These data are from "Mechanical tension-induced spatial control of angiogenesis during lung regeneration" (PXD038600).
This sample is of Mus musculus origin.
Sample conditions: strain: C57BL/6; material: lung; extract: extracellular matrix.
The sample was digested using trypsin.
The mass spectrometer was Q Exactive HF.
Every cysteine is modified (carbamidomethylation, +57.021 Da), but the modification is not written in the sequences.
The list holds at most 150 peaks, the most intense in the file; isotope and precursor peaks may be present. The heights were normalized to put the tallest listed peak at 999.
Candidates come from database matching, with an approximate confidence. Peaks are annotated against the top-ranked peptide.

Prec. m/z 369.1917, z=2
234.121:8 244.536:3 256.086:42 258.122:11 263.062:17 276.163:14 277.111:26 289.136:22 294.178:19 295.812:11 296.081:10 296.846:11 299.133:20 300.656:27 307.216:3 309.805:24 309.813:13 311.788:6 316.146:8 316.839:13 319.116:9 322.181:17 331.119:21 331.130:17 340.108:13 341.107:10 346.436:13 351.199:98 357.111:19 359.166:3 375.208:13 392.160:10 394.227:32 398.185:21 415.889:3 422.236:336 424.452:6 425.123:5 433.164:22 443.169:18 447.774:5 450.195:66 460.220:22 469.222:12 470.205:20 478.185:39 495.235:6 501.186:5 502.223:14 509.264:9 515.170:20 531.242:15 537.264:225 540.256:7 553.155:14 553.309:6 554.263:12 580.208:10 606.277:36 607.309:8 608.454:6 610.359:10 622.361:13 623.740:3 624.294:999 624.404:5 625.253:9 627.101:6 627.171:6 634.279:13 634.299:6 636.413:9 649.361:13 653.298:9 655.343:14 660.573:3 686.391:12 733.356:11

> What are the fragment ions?
294.178 -> y2 +FK; 351.199 -> y3 +G; 422.236 -> y4 +A; 537.264 -> y5 +D; 624.294 -> y6 +S; 316.146 -> b3 +LSD; 606.277 -> y6-H2O; 331.119 -> internal SDAG

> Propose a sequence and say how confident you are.
#1 LSDAGFK | firm, 99%

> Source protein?
Fibronectin (Fn1, P11276), residues 2314 to 2320.

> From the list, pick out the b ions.
b3.

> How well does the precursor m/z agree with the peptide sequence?
That is an error of -9.1 ppm, since the calculated m/z is 369.1951.